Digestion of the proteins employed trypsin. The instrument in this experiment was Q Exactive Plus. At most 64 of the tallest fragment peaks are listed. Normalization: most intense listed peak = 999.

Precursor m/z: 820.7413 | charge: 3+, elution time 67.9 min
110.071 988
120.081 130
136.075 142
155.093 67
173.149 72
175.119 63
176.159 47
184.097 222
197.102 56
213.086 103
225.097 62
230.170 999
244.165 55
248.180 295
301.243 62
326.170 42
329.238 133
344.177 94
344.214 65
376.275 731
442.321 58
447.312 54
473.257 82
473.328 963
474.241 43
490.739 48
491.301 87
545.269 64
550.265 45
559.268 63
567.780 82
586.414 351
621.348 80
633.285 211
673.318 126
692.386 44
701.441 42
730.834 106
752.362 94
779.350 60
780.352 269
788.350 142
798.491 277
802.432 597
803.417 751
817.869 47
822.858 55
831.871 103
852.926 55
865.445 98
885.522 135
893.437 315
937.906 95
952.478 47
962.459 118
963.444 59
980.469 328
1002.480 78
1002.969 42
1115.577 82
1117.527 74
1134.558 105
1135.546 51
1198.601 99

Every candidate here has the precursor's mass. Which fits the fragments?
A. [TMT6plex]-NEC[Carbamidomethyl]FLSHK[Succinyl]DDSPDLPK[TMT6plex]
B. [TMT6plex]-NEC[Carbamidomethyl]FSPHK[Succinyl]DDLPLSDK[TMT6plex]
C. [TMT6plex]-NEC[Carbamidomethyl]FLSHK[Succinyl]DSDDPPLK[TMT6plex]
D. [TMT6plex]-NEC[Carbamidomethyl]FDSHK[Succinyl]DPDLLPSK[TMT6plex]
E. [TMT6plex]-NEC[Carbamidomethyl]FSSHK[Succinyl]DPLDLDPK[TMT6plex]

A fits best. The b and y ions that match come to 20 for A, 6 for B, 16 for C, 5 for D and 7 for E.

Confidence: fairly high, 90%
Peak labels: 376.28 = y1; 473.33 = y2; 586.41 = y3; 701.44 = y4; 798.49 = y5; 885.52 = y6; 1115.58 = y8; 344.21 = b1; 473.26 = b2; 633.29 = b3; 780.35 = b4; 893.44 = b5; 980.47 = b6; 1117.53 = b7; 559.27 = b7 2+; 673.32 = b8 2+; 730.83 = b9 2+; 788.35 = b10 2+; 831.87 = b11 2+; 937.91 = b13 2+; 962.46 = b6-H2O; 963.44 = b6-NH3; 550.27 = b7-H2O 2+; 779.35 = b10-H2O 2+; 822.86 = b11-H2O 2+; 752.36 = a4; 865.45 = a5; 952.48 = a6; 197.10 = int SH-CO; 213.09 = int PD; 225.10 = int SH; 326.17 = int PDL; 110.07 = Imm-H; 120.08 = Imm-F; 230.17 = whole tag